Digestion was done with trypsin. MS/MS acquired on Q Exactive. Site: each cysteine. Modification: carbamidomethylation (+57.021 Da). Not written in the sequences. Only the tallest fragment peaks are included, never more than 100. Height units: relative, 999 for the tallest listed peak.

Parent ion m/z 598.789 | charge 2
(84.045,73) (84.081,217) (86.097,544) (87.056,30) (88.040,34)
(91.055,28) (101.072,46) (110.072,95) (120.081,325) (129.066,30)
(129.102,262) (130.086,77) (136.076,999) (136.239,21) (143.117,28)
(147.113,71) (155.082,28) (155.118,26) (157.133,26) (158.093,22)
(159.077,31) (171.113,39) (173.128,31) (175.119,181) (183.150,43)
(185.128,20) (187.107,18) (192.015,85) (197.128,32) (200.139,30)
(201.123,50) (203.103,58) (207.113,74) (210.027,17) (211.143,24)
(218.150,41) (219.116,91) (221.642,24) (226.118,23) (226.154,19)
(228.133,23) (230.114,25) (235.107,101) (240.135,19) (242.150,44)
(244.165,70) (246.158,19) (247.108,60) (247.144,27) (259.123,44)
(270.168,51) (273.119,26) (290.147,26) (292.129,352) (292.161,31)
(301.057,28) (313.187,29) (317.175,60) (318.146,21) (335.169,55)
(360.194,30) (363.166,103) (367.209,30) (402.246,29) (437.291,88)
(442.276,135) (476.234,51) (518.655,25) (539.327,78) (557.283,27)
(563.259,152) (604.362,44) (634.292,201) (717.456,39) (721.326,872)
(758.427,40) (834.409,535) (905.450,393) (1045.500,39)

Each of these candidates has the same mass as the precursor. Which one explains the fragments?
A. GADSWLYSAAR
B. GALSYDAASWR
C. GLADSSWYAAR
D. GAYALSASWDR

It is D, GAYALSASWDR. The b and y ions that match come to 3 for A, 3 for B, 4 for C and 10 for D.

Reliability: high
Peak assignments: immonium Y 136.076; y6 721.326; immonium L/I 86.097; y7 834.409; y8 905.450; b3 292.129; y5 634.292; y1 175.119; y4 563.259; b4 363.166; AY internal 235.107; AY-CO internal 207.113; a4 335.169; LS internal 201.123; a2 101.072; immonium D 88.040; SA internal 159.077; LS-CO internal 173.128; b2 129.066; y2 290.147; y2-NH3 273.119; AL-CO internal 157.133; y1-NH3 158.093; AL internal 185.128